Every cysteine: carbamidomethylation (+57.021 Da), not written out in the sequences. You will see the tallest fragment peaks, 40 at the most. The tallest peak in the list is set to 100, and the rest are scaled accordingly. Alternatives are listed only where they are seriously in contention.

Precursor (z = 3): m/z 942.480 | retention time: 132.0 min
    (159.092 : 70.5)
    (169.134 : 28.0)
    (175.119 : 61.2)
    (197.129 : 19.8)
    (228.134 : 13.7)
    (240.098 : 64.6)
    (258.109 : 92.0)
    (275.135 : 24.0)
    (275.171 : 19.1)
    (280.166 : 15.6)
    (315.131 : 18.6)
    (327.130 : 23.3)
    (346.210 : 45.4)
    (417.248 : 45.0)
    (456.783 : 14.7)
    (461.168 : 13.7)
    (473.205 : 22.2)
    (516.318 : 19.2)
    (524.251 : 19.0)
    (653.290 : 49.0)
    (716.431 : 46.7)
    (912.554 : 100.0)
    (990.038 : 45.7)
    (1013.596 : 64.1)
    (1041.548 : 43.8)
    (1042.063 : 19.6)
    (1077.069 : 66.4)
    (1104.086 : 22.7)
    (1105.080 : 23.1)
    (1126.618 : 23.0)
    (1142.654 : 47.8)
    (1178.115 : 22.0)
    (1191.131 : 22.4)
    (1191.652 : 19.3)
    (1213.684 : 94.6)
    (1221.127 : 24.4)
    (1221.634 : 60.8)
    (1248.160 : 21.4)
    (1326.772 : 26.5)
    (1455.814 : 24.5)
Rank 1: GAEQSFDISADLHELAQTPVTVVAAGAK
How sure: highly likely
PTMs: none; Theoretical neutral mass: 2824.4243 Da; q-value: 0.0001; Protein: Pseudouridine-5'-phosphate glycosidase (psuG, A0A9Q3ZLH1); Protein positions: 131-158; Species: Ruegeria pomeroyi; Residues whose order the peaks leave open: G1-E3, Q4-S5, F6-Q17, P19-V20, T21-V22, G26-K28
Fragment matches: 912.554 y10 | 258.109 b3 | 240.098 b3-H2O | 1013.596 y11 | 716.431 y8 | 346.210 y4 | 417.248 y5 | 473.205 b5 | 516.318 y6 | 275.171 y3 | 456.783 y10 2+

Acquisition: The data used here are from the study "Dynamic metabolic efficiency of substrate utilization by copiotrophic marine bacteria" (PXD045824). Organisms in this study: Alteromonas macleodii and Ruegeria pomeroyi DSS-3. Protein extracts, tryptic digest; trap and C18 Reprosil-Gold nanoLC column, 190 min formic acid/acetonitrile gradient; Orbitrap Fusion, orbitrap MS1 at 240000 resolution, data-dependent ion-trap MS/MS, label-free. Sample conditions: strain: DSS-3; material: cells; medium: acetate. Proteins were subjected to digestion with trypsin. These spectra were measured on Orbitrap Fusion.